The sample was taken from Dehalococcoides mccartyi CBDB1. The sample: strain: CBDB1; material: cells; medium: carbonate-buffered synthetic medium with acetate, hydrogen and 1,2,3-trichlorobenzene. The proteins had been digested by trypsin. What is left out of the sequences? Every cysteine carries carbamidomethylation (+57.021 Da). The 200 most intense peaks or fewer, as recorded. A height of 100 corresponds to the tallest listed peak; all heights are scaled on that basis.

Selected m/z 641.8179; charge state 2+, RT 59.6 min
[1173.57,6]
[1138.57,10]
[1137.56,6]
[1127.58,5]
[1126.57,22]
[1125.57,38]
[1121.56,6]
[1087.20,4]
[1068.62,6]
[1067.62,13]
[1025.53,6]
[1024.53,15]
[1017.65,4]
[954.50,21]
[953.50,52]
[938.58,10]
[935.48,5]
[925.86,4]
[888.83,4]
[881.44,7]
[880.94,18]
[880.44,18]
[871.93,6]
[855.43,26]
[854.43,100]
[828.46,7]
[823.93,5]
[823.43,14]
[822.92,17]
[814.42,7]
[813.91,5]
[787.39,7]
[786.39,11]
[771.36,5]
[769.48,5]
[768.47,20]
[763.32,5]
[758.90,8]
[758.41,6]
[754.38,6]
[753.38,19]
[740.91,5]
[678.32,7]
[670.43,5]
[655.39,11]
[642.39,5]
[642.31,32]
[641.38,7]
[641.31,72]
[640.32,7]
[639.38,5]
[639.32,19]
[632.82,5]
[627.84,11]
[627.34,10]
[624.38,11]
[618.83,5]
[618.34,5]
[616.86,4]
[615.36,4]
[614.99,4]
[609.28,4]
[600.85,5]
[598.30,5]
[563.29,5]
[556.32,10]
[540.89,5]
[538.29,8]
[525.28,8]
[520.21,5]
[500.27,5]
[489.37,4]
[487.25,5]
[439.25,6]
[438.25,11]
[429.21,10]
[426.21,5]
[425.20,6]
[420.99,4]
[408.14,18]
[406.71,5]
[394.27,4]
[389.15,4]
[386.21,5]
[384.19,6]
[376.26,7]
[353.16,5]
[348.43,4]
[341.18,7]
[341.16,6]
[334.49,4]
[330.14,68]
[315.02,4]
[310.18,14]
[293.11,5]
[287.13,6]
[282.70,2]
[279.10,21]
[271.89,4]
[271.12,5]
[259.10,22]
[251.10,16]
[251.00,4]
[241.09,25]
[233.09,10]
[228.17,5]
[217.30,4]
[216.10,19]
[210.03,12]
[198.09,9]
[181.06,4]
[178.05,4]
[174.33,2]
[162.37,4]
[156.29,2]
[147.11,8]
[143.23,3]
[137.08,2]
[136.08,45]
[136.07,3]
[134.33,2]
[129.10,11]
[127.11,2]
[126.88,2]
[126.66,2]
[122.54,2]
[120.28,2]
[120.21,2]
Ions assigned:
mz,ion
147.11,y1
310.18,y2
425.20,y3
538.29,y4
753.38,y6
854.43,y7
953.50,y8
1024.53,y9
1138.57,y10
259.10,b2
330.14,b3
429.21,b4
129.10,y1-H2O
935.48,y8-H2O
1121.56,y10-NH3
241.09,b2-H2O
632.82,precursor-H2O++
198.09,internal SQ-H2O
216.10,internal SQ
251.10,internal DY-CO
279.10,internal DY
136.08,imm Y
137.08,imm Y M+1
754.38,y6 M+1
855.43,y7 M+1
954.50,y8 M+1
1025.53,y9 M+1
Putative peptide: (carb)-TNAVTSQLDYK - 90%
PTMs: carbamylation on the N-terminus
Formula: C54H87N15O21
Calculated mass: 1281.6201 Da
Explained intensity: 42%
Backbone bonds with an ion: 9 of 10
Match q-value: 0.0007
Protein: Myo-inositol-1-phosphate synthase family protein (cbdbA943, A0A916NZD4)
Organism: Dehalococcoides mccartyi
Stretches of unproven order: S6-Q7